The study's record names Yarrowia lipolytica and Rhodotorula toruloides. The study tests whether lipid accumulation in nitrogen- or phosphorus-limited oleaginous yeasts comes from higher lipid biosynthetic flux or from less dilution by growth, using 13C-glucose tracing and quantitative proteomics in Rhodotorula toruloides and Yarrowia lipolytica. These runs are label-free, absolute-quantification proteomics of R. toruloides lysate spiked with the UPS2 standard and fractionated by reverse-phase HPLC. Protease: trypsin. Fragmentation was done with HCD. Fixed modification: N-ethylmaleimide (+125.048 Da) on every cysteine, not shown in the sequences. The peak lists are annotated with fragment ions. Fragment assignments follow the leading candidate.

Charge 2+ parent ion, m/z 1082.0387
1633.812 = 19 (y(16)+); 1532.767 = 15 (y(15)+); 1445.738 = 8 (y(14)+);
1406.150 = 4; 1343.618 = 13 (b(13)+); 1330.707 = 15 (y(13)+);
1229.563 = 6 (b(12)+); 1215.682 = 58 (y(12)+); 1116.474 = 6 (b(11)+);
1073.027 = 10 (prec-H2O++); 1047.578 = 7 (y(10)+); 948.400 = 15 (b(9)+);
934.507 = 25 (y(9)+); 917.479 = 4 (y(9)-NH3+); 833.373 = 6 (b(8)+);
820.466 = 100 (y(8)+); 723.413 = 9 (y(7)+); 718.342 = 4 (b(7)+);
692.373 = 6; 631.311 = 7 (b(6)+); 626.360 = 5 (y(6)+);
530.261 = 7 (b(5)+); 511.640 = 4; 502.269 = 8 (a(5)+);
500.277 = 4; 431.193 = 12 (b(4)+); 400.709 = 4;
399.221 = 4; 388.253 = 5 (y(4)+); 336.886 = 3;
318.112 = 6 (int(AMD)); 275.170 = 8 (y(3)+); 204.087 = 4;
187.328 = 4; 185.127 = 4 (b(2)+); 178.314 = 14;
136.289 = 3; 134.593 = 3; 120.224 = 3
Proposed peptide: LAMDVTSDDPALNPPHTLGAK 99%
PTMs: none; Elemental formula: C93H151N25O32S; Theoretical neutral mass: 2162.0678 Da; Error: -2.3 ppm; Intensity explained: 87%; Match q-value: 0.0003; Precursor neutral mass: 2162.063 Da; Order not fixed by the main ion series: L1-A2, M3-D4, P10-A11, H16-T17, G19-K21